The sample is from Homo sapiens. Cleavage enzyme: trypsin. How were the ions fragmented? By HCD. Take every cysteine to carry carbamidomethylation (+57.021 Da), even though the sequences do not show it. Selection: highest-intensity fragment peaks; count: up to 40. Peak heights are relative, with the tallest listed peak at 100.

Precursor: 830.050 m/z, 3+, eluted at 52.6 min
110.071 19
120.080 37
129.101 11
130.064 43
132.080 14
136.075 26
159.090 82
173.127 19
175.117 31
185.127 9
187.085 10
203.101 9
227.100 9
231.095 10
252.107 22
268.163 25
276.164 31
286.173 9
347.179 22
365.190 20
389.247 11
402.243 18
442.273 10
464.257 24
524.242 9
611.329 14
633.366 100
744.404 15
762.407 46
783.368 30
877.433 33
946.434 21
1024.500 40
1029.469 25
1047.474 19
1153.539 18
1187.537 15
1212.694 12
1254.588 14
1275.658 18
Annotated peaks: 110.071 -> immonium H, 120.080 -> immonium F, 136.075 -> immonium Y, 159.090 -> immonium W, 175.117 -> y1, 203.101 -> int TE-28, 227.100 -> int EP, 231.095 -> int TE, 252.107 -> b2, 276.164 -> y2, 347.179 -> b3-18, 365.190 -> b3, 389.247 -> y3, 464.257 -> b4, 524.242 -> b9^2, 611.329 -> b5, 633.366 -> y5, 744.404 -> y6-18, 762.407 -> y6, 783.368 -> b7, 877.433 -> y7, 946.434 -> b8, 1024.500 -> y8, 1029.469 -> b9-18, 1047.474 -> b9, 1153.539 -> y9, 1254.588 -> y10
Potential peptides:
- HNIVFGDYTWTEFDEPFLTR with an M+1 precursor (confidence 0.90)
Elemental formula: C117H159N27O34; Calculated mass: 2486.1543 Da; Cleavages seen: 16 of 19; From protein: Pachytene checkpoint protein 2 homolog (TRIP13, Q15645); Position in protein: 49-68; Protein's organism: Homo sapiens; Measured neutral mass: 2487.128 Da (M+1 peak); Order not fixed by the main ion series: H1-N2, G6-D7, P16-F17